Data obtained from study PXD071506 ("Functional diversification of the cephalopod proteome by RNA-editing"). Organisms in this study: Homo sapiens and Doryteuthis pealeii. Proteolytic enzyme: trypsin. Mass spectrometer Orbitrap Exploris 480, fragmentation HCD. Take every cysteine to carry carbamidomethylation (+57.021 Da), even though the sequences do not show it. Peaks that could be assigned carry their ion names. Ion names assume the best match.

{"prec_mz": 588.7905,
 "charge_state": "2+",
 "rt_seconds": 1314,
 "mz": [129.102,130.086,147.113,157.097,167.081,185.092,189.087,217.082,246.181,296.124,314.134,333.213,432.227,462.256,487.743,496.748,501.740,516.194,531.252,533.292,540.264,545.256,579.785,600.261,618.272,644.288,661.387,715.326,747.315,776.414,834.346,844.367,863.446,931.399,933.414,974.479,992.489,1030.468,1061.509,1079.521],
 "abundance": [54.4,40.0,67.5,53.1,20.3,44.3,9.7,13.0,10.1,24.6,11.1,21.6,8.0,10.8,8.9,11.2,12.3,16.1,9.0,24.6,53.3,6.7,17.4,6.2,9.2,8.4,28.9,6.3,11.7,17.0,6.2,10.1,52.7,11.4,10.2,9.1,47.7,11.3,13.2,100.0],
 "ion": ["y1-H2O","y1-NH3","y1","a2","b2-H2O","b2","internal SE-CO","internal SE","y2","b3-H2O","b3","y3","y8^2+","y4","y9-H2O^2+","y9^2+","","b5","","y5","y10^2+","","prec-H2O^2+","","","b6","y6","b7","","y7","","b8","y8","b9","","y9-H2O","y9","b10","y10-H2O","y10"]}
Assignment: PSESDKAESVK
Reliability: 99%
Modifications: none; Chemical formula: C48H81N13O21; Calculated mass: 1175.5670 Da; Share of listed intensity explained: 92%; Backbone bonds with an ion: 10 of 10; Termini: one end was not made by the enzyme; Order taken from the database: none